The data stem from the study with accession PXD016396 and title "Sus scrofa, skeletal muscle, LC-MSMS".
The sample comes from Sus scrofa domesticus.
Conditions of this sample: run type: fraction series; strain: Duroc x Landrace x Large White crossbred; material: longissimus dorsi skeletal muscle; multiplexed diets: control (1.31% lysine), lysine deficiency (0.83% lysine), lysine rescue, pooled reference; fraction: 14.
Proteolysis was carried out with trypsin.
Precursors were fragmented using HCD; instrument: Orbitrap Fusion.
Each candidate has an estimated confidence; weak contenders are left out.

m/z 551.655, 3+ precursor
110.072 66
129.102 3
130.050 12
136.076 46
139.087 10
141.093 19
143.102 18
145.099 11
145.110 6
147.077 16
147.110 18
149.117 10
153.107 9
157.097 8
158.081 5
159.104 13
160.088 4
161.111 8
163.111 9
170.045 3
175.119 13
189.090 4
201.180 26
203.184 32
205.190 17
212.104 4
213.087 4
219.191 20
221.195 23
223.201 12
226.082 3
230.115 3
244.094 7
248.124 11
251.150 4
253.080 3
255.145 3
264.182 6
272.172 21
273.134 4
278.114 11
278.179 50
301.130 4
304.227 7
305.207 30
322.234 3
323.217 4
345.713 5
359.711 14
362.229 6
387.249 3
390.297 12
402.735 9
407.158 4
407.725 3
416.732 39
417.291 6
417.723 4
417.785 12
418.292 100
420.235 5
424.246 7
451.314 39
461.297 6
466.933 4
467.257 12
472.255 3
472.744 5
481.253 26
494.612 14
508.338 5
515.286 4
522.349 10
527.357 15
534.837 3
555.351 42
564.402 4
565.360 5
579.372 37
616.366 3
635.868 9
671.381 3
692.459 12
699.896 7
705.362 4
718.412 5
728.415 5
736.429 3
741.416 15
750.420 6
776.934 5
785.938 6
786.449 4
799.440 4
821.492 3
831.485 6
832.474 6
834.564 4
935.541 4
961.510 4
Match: [iTRAQ8plex]-LHYNELGAK[iTRAQ8plex]
Estimated probability: 99%
Other candidates: none close
PTMs: an iTRAQ 8-plex tag on the N-terminus and an iTRAQ 8-plex tag on K9 | Calculated mass: 1651.9507 Da | Share of listed intensity explained: 46% | Measured neutral mass: 1651.943 Da
Peaks accounted for: imm H 110.072, imm Y 136.076, int. HY-CO 273.134, b2++ 278.179, int. HY 301.130, b3++ 359.711, a1 390.297, y5-NH3++ 402.735, b4-H2O++ 407.725, b4++ 416.732, b1 418.292, y1 451.314, b5-H2O++ 472.255, b5-NH3++ 472.744, b5++ 481.253, y2 522.349, a2 527.357, b2 555.351, y3 579.372, y4 692.459, b3 718.412, y5 821.492, y6 935.541, b5 961.510